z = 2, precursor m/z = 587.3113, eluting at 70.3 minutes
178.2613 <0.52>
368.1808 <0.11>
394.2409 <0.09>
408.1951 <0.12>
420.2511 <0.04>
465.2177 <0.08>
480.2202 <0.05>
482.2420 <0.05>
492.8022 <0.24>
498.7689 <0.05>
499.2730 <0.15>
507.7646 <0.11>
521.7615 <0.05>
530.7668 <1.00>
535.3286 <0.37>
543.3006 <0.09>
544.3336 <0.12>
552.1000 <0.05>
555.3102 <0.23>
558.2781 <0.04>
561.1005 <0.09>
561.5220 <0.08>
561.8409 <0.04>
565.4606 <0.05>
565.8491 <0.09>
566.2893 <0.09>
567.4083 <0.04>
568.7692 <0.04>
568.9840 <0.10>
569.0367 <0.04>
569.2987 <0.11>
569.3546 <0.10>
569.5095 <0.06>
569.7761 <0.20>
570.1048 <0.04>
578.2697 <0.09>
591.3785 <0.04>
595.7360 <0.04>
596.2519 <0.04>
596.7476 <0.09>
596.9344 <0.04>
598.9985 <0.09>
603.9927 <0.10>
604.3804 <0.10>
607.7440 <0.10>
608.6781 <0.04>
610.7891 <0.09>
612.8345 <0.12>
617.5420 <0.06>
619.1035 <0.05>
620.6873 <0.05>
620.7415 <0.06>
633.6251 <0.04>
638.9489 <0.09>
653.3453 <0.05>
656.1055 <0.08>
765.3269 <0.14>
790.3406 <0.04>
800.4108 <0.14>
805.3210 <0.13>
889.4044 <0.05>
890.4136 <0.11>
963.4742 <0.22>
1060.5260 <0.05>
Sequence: IPYFRAM(+15.99)FL
Assignment confidence: high, 99%
Calculated mass: 1172.6052 Da | Share of listed intensity explained: 27% | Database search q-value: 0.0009 | Protein: Kelch-like protein 8 (KLHL8, Q9P2G9) | Position in protein: 89-97 | Protein's organism: Homo sapiens | Residues whose order the peaks leave open: R5-F8
Fragment ions: {"y8 2+": 530.7668, "p-CH4SO 2+": 555.3102, "y7": 963.4742, "y6": 800.4108, "y3-H2O": 408.1951, "y7 2+": 482.2420, "b8 2+": 521.7615, "y8-CH4SO 2+": 498.7689, "y8": 1060.5260, "y5": 653.3453}

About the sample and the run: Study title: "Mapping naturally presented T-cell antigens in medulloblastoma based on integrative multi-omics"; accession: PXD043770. Derived from Homo sapiens. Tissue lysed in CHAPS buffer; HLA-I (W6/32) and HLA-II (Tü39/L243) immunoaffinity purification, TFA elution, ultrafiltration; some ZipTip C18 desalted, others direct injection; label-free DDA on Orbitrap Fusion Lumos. Sample preparation did not include digestion with a protease. The fragmentation method was CID, and the measurements were made on Orbitrap Fusion Lumos.